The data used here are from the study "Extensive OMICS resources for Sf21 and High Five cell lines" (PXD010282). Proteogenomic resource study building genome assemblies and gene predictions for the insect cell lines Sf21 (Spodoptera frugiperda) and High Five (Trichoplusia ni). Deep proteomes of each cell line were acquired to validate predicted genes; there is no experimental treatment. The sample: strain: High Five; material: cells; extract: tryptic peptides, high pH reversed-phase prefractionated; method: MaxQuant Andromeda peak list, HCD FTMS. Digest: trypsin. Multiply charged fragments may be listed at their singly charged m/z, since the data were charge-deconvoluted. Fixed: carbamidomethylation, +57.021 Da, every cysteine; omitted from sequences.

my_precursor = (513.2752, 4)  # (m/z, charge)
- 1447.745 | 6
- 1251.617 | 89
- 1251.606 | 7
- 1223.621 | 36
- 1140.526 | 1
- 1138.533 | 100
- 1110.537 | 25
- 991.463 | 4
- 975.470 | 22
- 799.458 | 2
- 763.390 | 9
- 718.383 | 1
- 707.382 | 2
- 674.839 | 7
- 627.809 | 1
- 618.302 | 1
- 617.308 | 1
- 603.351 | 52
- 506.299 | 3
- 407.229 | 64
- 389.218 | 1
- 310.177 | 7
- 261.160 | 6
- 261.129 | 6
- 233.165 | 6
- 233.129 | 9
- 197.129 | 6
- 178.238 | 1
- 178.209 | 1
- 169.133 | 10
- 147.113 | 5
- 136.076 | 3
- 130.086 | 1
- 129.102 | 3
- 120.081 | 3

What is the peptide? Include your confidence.
LFVEHHPDYLPVPVPYK
ID confidence: 0.99
Other contenders: none found

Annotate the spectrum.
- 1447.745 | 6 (b12+)
- 1251.617 | 89 (b10+)
- 1251.606 | 7 (unassigned)
- 1223.621 | 36 (a10+)
- 1140.526 | 1 (unassigned)
- 1138.533 | 100 (b9+)
- 1110.537 | 25 (a9+)
- 991.463 | 4 (unassigned)
- 975.470 | 22 (b8+)
- 799.458 | 2 (unassigned)
- 763.390 | 9 (b6+)
- 718.383 | 1 (unassigned)
- 707.382 | 2 (unassigned)
- 674.839 | 7 (b11++)
- 627.809 | 1 (unassigned)
- 618.302 | 1 (unassigned)
- 617.308 | 1 (b10-H2O++)
- 603.351 | 52 (y5+)
- 506.299 | 3 (y4+)
- 407.229 | 64 (y3+)
- 389.218 | 1 (y3-H2O+)
- 310.177 | 7 (y2+)
- 261.160 | 6 (b2+)
- 261.129 | 6 (unassigned)
- 233.165 | 6 (a2+)
- 233.129 | 9 (unassigned)
- 197.129 | 6 (internal PV)
- 178.238 | 1 (unassigned)
- 178.209 | 1 (unassigned)
- 169.133 | 10 (internal PV-CO)
- 147.113 | 5 (y1+)
- 136.076 | 3 (immonium Y)
- 130.086 | 1 (y1-NH3+)
- 129.102 | 3 (y1-H2O+)
- 120.081 | 3 (immonium F)

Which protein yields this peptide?
Nuclear pore membrane glycoprotein 210 (LOC113491631, A0A7E5V897, Trichoplusia ni), residues 767 to 783.

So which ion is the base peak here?
Peak at m/z 1138.533, assigned b9+: the first 9 residues (LFVEHHPDY), charge 1+.